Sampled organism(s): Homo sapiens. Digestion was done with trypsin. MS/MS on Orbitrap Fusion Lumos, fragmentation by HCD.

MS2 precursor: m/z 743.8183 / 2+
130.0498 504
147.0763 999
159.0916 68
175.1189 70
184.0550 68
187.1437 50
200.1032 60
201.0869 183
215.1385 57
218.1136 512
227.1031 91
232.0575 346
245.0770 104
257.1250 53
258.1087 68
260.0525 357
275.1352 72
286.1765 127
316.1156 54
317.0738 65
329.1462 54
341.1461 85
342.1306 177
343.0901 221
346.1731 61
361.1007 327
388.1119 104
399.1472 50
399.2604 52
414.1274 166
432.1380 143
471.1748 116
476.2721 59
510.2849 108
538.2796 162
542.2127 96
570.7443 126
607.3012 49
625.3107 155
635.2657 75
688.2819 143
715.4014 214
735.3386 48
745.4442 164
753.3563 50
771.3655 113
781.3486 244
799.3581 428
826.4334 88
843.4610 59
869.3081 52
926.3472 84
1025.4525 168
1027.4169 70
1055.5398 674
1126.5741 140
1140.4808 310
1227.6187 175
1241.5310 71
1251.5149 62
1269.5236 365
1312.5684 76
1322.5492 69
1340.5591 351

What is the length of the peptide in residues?
Length: 12 residues.

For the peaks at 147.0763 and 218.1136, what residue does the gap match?
Difference 71.0373, in line with alanine (A) (residue mass 71.0371).

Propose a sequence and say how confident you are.
  LTWHSC(pam)PEDEAQ - 90%

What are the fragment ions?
[(130.0498, "y1-NH3"), (147.0763, "y1"), (159.0916, "Imm-W"), (187.1437, "a2"), (200.1032, "y2-H2O"), (201.0869, "y2-NH3"), (215.1385, "b2"), (218.1136, "y2"), (227.1031, "internal-PE"), (245.0770, "internal-ED"), (316.1156, "internal-DEA"), (329.1462, "y3-H2O"), (342.1306, "internal-PED"), (399.1472, "internal-HSC(pam)"), (471.1748, "internal-PEDE"), (510.2849, "a4"), (538.2796, "b4"), (542.2127, "internal-PEDEA"), (570.7443, "b9(2+)"), (607.3012, "b5-H2O"), (625.3107, "b5"), (635.2657, "b10(2+)"), (688.2819, "y6"), (771.3655, "a6"), (781.3486, "b6-H2O"), (799.3581, "b6"), (1025.4525, "b8"), (1140.4808, "b9"), (1241.5310, "a10"), (1251.5149, "b10-H2O"), (1269.5236, "b10"), (1312.5684, "a11"), (1322.5492, "b11-H2O"), (1340.5591, "b11")]

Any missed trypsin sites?
No missed cleavages.